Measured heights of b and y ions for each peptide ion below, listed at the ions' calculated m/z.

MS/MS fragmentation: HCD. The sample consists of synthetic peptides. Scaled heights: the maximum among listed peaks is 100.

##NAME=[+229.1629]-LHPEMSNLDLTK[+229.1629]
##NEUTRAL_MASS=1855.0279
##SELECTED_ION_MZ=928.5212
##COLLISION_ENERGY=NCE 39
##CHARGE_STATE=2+
m/z	Abund (%)	assignment
343.254	100	b1
376.276	35	y1
462.744	2	b6 2+
477.323	27	y2
480.313	75	b2
590.407	45	y3
688.868	3	y10 2+
705.434	19	y4
706.409	11	b4
757.398	4	y11 2+
818.518	11	y5
837.449	6	b5
924.481	2	b6
932.561	5	y6
1019.593	9	y7
1038.524	4	b7
1150.634	7	y8
1151.608	5	b8
1266.635	10	b9
1279.677	5	y9
1376.729	35	y10
1513.788	3	y11

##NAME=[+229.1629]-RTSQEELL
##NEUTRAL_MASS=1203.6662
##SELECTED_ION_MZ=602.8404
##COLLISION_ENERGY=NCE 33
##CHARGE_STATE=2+
m/z	Abund (%)	assignment
132.102	7	y1
245.186	10	y2
351.708	3	b4 2+
386.271	3	b1
416.230	19	b5 2+
480.751	100	b6 2+
487.319	1	b2
537.293	61	b7 2+
574.351	1	b3
702.410	2	b4
831.452	4	b5
960.495	15	b6
1073.579	3	b7

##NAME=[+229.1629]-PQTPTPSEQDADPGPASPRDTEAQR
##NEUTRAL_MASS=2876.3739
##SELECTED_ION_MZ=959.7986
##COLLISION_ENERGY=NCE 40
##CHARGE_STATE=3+
m/z	Abund (%)	assignment
175.119	13	y1
252.132	1	y4 2+
303.178	1	y2
374.215	8	y3
455.282	14	b2
486.746	4	y8 2+
530.263	1	y9 2+
556.329	13	b3
604.305	12	y5
614.307	2	y11 2+
642.818	2	y12 2+
691.344	100	y13 2+
719.332	3	y6
754.430	11	b5
784.377	2	y15 2+
972.486	2	y8
1067.557	2	b8
1161.533	1	y22 2+
1195.616	1	b9
1310.643	2	b10
1381.682	6	y13
1496.707	7	y14

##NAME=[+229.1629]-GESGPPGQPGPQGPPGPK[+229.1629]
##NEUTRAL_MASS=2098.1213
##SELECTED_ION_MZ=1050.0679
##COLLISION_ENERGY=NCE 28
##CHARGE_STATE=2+
m/z	Abund (%)	assignment
376.276	3	y1
416.234	8	b2
473.328	11	y2
503.266	9	b3
530.350	3	y3
560.288	15	b4
580.835	5	y10 2+
627.403	6	y4
657.341	6	b5
724.456	29	y5
770.428	17	y14 2+
781.477	22	y6
798.938	7	y15 2+
811.415	6	b7
939.473	100	b8
1006.588	10	y8
1093.548	9	b10
1160.662	80	y10
1318.659	11	b12
1345.743	3	y12
1375.680	18	b13
1539.848	5	y14

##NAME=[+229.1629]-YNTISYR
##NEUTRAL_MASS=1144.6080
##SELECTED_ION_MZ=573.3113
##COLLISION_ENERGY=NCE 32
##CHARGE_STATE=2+
m/z	Abund (%)	assignment
175.119	100	y1
338.182	9	y2
393.234	27	b1
425.214	9	y3
507.276	20	b2
538.298	10	y4
608.324	67	b3
639.346	12	y5
721.408	61	b4
753.389	36	y6
808.440	76	b5
971.504	26	b6

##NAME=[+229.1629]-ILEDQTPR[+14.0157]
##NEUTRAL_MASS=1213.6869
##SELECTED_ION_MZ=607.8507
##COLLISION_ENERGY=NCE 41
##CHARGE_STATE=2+
m/z	Abund (%)	assignment
189.135	49	y1
286.187	47	y2
343.254	100	b1
387.235	8	y3
456.338	49	b2
515.294	95	y4
585.381	42	b3
630.321	16	y5
700.408	94	b4
759.363	10	y6
828.466	36	b5
872.447	25	y7
929.514	11	b6
1026.567	2	b7

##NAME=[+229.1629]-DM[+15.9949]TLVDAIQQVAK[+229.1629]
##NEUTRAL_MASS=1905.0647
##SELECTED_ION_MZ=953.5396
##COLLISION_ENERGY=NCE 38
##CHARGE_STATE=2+
m/z	Abund (%)	assignment
345.197	67	b1
376.276	99	y1
447.313	100	y2
492.233	9	b2
546.381	46	y3
593.280	16	b3
657.403	8	y10 2+
674.440	34	y4
706.364	22	b4
802.498	41	y5
805.433	13	b5
915.582	17	y6
920.460	28	b6
986.620	44	y7
991.497	17	b7
1101.646	28	y8
1104.581	11	b8
1200.715	13	y9
1232.639	5	b9
1313.799	15	y10
1360.698	3	b10
1414.847	5	y11
1530.803	2	b12